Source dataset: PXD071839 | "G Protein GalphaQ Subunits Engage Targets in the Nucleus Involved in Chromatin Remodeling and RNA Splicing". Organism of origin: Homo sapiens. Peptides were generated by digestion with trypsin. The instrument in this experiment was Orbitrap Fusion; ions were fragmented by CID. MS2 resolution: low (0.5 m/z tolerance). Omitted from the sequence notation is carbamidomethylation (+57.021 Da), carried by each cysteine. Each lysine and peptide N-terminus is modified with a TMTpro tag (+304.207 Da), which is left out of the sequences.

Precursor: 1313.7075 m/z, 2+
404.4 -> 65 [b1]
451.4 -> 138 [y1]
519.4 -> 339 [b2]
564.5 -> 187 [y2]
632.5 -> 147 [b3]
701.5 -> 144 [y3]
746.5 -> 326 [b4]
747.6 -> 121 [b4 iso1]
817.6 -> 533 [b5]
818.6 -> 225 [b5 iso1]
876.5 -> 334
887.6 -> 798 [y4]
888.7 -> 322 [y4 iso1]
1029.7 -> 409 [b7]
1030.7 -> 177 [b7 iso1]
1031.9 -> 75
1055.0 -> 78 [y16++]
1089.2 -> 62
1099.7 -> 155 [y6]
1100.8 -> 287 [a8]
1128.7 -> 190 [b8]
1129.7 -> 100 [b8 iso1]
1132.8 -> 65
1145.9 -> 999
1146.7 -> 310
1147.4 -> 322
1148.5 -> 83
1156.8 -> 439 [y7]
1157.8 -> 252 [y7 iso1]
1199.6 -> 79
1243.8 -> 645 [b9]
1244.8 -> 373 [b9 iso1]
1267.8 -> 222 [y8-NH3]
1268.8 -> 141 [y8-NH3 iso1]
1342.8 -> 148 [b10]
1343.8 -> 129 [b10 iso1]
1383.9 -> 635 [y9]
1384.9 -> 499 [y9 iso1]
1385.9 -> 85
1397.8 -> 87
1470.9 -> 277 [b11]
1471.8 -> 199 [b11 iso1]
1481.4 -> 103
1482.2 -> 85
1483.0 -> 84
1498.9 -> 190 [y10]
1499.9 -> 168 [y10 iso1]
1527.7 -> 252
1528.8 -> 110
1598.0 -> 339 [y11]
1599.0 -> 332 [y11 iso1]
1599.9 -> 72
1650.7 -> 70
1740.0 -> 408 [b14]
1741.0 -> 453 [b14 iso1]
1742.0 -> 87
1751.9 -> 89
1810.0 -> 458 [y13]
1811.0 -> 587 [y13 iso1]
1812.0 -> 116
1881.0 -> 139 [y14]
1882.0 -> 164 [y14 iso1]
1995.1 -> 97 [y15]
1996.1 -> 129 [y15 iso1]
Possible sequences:
- VDINAPDVDVQGPDWHLK, probability 99%
PTMs: only the fixed ones
Chemical formula: C106[13C]14H186N26[15N]4O35
Theoretical neutral mass: 2625.4048 Da
Mass error: -1.7 ppm
Backbone bonds with an ion: 15 of 17
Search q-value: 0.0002
Taxon: Homo sapiens
Residues the ladder does not order: P6-D7, P13-D14